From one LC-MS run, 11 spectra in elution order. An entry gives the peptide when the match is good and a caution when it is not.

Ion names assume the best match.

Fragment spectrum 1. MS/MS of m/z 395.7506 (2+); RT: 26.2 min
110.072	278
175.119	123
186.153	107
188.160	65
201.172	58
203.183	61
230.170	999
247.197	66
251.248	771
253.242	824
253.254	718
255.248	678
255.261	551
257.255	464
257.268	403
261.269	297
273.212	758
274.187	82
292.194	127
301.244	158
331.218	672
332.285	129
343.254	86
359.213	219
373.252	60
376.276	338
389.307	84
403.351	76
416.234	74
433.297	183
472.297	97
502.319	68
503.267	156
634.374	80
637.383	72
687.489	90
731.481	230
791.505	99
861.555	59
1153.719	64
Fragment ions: no ion series assigned
Peptide candidates: unassigned

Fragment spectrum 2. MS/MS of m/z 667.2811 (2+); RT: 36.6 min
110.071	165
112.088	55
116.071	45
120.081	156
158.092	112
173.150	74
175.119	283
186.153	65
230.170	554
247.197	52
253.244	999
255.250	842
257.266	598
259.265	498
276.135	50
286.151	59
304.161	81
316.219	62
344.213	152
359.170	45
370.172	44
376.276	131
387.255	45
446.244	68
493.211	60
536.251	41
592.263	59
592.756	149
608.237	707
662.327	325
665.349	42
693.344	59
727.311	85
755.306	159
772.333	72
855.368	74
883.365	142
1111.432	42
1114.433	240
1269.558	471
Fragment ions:
112.088  R-NH3 immonium
120.081  F immonium
158.092  y1-NH3
175.119  y1
230.170  whole tag
286.151  y2-H2O
304.161  y2
316.219  a1
344.213  b1
493.211  b2
608.237  b3
662.327  y5-CH4SO
727.311  a4
755.306  b4
855.368  a5
883.365  b5
Peptide candidates:
1. [+229.1629]-NC[+45.9877]DFQM[+15.9949]ER (fairly confident, 90%)

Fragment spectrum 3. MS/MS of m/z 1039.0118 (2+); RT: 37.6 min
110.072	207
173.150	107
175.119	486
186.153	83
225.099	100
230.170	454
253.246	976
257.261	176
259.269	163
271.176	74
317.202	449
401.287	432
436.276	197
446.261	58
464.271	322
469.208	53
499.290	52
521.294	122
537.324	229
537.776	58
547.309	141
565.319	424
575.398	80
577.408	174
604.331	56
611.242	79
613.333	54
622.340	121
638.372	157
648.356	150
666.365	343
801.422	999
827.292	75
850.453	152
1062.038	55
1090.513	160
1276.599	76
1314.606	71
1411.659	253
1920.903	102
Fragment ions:
110.072  H immonium
175.119  y1
225.099  int(SH)
230.170  whole tag
271.176  y2-NH3
317.202  b1
401.287  y3
436.276  a2
446.261  b2-H2O
464.271  b2
499.290  y4-NH3
537.324  a3
547.309  b3-H2O
565.319  b3
611.242  int(PSHSSD)
613.333  y5-NH3
638.372  a4
648.356  b4-H2O
666.365  b4
801.422  y8
850.453  b6
1090.513  y11
1276.599  b10
1314.606  y13
1411.659  y14
Peptide candidates:
1. [TMT6plex]-SFTTPSHSSDGGGNDIIR (confident, 99%)
Molecular formula: C84[13C]4H138N25[15N]O32 | Protein: Reticulon-like protein (KIW84_024830, A0A9D5B868) | Protein's organism: Pisum sativum

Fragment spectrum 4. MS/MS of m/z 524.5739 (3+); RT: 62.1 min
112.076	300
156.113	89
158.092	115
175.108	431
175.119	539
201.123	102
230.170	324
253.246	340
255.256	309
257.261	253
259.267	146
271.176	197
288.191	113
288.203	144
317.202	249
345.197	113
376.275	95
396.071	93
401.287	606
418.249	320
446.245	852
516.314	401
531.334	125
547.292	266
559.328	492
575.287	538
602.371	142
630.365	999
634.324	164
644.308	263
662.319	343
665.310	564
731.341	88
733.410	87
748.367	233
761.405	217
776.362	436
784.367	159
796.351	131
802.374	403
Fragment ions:
158.092  y1-NH3
175.119  y1
230.170  whole tag
271.176  y2-NH3
288.203  y2
317.202  b1
396.071  int(MC[+45.9877]D)
401.287  y3
418.249  a2
446.245  b2
516.314  y4
547.292  a3
575.287  b3
634.324  a4
644.308  b4-H2O
662.319  b4
665.310  y5
748.367  a5
776.362  b5
796.351  y6
Peptide candidates:
1. [+229.1629]-SEESNMC[+45.9877]DLLR (fairly confident, 90%)

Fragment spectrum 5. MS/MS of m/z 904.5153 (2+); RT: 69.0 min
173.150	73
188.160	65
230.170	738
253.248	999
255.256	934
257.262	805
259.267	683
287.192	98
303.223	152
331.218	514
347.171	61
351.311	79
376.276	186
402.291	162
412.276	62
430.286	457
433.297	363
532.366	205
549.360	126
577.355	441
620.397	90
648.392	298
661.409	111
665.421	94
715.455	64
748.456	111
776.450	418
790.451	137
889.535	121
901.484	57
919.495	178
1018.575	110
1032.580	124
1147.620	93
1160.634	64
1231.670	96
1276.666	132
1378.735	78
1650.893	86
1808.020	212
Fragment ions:
230.170  whole tag
303.223  a1
331.218  b1
347.171  int(FAQ)
376.276  y1
402.291  a2
412.276  b2-H2O
430.286  b2
433.297  y2
532.366  y3
549.360  a3
577.355  b3
620.397  a4
648.392  b4
661.409  y4
748.456  a5
776.450  b5
790.451  y5
889.535  b6
901.484  y6-H2O
919.495  y6
1018.575  b7
1032.580  y7
1147.620  b8
1160.634  y8
1231.670  y9
1276.666  b9
1378.735  y10
1808.020  precursor
Peptide candidates:
1. [TMT6plex]-TVFAQIEEEVGK[TMT6plex] (confident, 99%)
Molecular formula: C76[13C]8H136N16[15N]2O25 | Protein: protein disulfide-isomerase (KIW84_064444, A0A9D4WBQ9) | Protein's organism: Pisum sativum

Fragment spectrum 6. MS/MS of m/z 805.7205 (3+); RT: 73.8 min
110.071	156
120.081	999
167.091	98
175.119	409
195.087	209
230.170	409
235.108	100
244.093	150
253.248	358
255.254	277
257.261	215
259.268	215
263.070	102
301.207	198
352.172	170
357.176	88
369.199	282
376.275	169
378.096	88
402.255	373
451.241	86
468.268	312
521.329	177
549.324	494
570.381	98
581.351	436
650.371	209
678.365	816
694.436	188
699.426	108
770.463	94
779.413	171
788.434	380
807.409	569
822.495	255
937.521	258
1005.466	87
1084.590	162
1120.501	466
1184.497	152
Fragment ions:
110.071  H immonium
120.081  F immonium
167.091  int(GH-CO)
175.119  y1
195.087  int(GH)
230.170  whole tag
244.093  int(DQ)
263.070  int(M[Oxidation]D)
301.207  b1
352.172  y3-NH3
357.176  int(DQI)
369.199  y3
378.096  int(M[Oxidation]DD)
402.255  b2
451.241  y4-NH3
468.268  y4
521.329  a3
549.324  b3
581.351  y5
650.371  a4
678.365  b4
694.436  y6
779.413  a5
807.409  b5
822.495  y7
937.521  y8
1084.590  y9
1120.501  b8-CH4SO
1184.497  b8
Peptide candidates:
1. [TMT6plex]-ATFEEM[Oxidation]DDFFDQIIVGHR (confident, 99%)
Molecular formula: C105[13C]4H160N25[15N]O34S | Protein: Cytochrome P450 71A1 (KIW84_053466, A0A9D4WSV0) | Protein's organism: Pisum sativum

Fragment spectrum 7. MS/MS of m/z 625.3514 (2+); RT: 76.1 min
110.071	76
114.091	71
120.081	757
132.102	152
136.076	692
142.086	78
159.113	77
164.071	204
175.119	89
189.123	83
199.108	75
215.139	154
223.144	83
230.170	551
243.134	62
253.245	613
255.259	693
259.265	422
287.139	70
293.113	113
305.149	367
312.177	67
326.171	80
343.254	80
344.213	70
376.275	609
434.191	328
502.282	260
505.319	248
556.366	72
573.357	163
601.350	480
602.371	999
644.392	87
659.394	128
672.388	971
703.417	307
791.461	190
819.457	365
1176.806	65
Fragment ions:
114.091  y1-H2O
120.081  F immonium
132.102  y1
189.123  y2
230.170  whole tag
344.213  b1
502.282  b3
573.357  a4
601.350  b4
644.392  a5
672.388  b5
791.461  a6
819.457  b6
Peptide candidates:
1. [TMT6plex]-NTGVAFIEGL (fairly confident, 85%)
Molecular formula: C54[13C]4H93N12[15N]O17

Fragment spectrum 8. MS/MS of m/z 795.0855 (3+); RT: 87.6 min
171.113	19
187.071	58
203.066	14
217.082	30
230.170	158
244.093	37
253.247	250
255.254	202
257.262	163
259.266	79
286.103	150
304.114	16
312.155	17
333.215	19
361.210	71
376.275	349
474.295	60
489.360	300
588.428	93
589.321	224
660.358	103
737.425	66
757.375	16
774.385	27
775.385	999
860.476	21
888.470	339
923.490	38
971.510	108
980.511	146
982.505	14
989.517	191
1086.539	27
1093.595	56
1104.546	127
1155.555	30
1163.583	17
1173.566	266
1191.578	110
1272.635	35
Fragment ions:
171.113  int(IG)
187.071  int(DA)
203.066  int(DS)
217.082  int(TD)
230.170  whole tag
244.093  int(GEG)
286.103  int(TDS-H2O)
304.114  int(TDS)
333.215  a1
361.210  b1
376.275  y1
474.295  b2
489.360  y2
588.428  y3
589.321  b3
660.358  b4
737.425  y4
757.375  b5-H2O
775.385  b5
860.476  a6
888.470  b6
923.490  y6
971.510  b7-H2O
980.511  y7
989.517  b7
1086.539  b8-H2O
1093.595  y8
1104.546  b8
1163.583  a9
1173.566  b9-H2O
1191.578  b9
1272.635  b10-H2O
Peptide candidates:
1. [+229.1629]-MLDADITDSVIGEGC[+45.9877]VIK[+229.1629] (fairly confident, 90%)

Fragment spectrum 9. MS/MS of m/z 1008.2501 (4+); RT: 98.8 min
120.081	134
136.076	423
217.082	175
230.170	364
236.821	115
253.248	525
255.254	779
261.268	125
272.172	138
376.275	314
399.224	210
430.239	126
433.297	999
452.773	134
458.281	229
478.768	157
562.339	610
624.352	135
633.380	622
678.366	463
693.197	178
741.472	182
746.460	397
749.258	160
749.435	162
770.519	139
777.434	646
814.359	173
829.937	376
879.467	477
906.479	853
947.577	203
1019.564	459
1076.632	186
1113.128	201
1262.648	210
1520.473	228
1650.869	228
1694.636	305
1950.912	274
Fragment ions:
136.076  Y immonium
217.082  int(DT)
230.170  whole tag
376.275  y1
399.224  int(GVEL)
433.297  y2
458.281  b2
562.339  y3
633.380  y4
678.366  b4
746.460  y5
749.435  a5
777.434  b5
906.479  b6
1019.564  b7
1262.648  b9
Peptide candidates:
1. [TMT6plex]-LDYGVELQDTVM[Oxidation]M[Oxidation]GADYYQTESEIASLLAEGK[TMT6plex] (fairly confident, 90%)
Molecular formula: C170[13C]8H279N37[15N]2O62S2

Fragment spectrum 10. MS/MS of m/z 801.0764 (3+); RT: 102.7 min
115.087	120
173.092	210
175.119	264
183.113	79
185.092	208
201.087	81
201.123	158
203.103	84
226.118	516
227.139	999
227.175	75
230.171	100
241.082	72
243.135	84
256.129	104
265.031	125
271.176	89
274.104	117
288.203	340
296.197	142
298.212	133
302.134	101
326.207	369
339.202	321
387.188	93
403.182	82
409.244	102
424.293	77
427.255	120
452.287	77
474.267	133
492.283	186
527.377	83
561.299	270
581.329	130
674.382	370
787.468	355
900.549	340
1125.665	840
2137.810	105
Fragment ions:
173.092  int(TA)
175.119  y1
183.113  int(VT-H2O)
185.092  int(TT-H2O)
201.087  int(AE)
201.123  int(VT)
203.103  int(TT)
226.118  int(PQ)
227.139  b2
227.175  int(LI)
243.135  int(EL)
265.031  int(C[+45.9877]D)
271.176  y2-NH3
274.104  int(SGE)
288.203  y2
298.212  a3
302.134  int(TAE)
326.207  b3
339.202  int(PQL)
387.188  int(LSGE)
403.182  int(TTAE)
409.244  b4-H2O
427.255  b4
452.287  int(PQLI)
474.267  y4
561.299  y5
581.329  b6-H2O
674.382  y6
787.468  y7
900.549  y8
1125.665  y10
Peptide candidates:
1. [+42.0106]-ALVTTAEVC[+45.9877]DANPQLILSGELR (fairly confident, 90%)
Protein: 4-hydroxy-4-methyl-2-oxoglutarate aldolase (KIW84_033423, A0A9D4XWV6) | Protein's organism: Pisum sativum

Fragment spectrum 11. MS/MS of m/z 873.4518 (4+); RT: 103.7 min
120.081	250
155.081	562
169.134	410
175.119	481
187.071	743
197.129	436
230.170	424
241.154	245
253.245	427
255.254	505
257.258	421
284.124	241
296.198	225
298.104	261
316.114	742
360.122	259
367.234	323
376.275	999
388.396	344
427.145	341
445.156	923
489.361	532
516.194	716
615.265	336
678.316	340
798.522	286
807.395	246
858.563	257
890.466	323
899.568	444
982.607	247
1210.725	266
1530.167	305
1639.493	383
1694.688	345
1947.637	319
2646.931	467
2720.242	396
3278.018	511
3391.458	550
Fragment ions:
175.119  y1
187.071  b2
284.124  int(PGE)
296.198  int(PVV)
298.104  b3-H2O
316.114  b3
360.122  int(PM[Oxidation]D)
367.234  int(PVVA)
427.145  b4-H2O
445.156  b4
516.194  b5
615.265  b6
798.522  y7
899.568  y8
982.607  y9-CH4SO
Peptide candidates:
1. [Acetyl]-SGEEAVVAAEPVVAAPGIPGEPM[Oxidation]DIM[Oxidation]TAVQLVLR (tentative, 60%)

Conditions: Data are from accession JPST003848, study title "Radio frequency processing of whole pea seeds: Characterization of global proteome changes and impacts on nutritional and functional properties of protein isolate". Sample species: Lathyrus oleraceus subsp. oleraceus. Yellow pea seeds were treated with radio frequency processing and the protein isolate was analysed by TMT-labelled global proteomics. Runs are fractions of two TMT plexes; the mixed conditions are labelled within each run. The sample: material: seed protein isolate. Enzyme: trypsin. The experiment used Q Exactive as its mass spectrometer.